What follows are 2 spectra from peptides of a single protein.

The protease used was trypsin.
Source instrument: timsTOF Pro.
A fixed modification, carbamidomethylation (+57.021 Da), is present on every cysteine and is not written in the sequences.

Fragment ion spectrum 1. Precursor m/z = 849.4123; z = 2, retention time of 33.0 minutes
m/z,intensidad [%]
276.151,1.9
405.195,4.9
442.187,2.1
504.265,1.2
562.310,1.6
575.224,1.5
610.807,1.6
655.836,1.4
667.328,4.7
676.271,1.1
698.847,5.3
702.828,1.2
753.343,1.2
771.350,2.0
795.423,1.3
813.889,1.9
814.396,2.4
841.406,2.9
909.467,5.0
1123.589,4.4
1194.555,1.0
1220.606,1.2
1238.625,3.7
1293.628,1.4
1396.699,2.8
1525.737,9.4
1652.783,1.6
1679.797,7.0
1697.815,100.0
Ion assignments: y2 276.151, y3 405.195, y4 504.265, y5 667.328, y6 795.423, y7 909.467, y9 1123.589, y9²⁺ 562.310, y10 1238.625, y12 1396.699, y12²⁺ 698.847, y13 1525.737, y14²⁺ 813.889, b6 575.224, b7 676.271, b11 1194.555, b12 1293.628, y10-H2O 1220.606, y10-H2O²⁺ 610.807, b5-H2O 442.187, b8-H2O 771.350, b13-H2O²⁺ 702.828, precursor 1697.815, y14²⁺ isotope 814.396
Top hit: ATESADTINKYVEEK
Confidence in the match: near certain

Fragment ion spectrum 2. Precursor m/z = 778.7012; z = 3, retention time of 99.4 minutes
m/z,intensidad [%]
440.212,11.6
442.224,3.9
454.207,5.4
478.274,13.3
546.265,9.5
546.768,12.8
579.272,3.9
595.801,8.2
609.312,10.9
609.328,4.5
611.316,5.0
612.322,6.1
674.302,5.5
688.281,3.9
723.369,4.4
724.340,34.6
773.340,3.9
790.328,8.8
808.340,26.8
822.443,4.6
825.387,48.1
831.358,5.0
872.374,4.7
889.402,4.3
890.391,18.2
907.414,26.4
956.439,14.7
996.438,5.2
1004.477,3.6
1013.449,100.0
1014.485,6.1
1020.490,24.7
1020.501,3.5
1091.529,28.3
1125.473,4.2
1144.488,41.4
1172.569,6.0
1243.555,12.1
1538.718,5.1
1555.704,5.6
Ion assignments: y4 478.274, y5 609.312, y6 724.340, y7 825.387, y9 1013.449, y10 1144.488, y11 1243.555, b5 579.272, b7 808.340, b8 907.414, b9 1020.501, b10 1091.529, b7-H2O 790.328, b8-H2O 889.402, b8-NH3 890.391, int. LNDV 442.224
Top hit: TSYNLNDVLAVMGMTDMFGVR
Confidence in the match: near certain

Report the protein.
Thyroxine-binding globulin (LOC116062601, A0A8D0DAL9, Sander lucioperca).

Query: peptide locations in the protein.
ATESADTINKYVEEK (174-188), TSYNLNDVLAVMGMTDMFGVR (318-338).

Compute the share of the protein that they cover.
That is 36 of 421 residues, so 9%.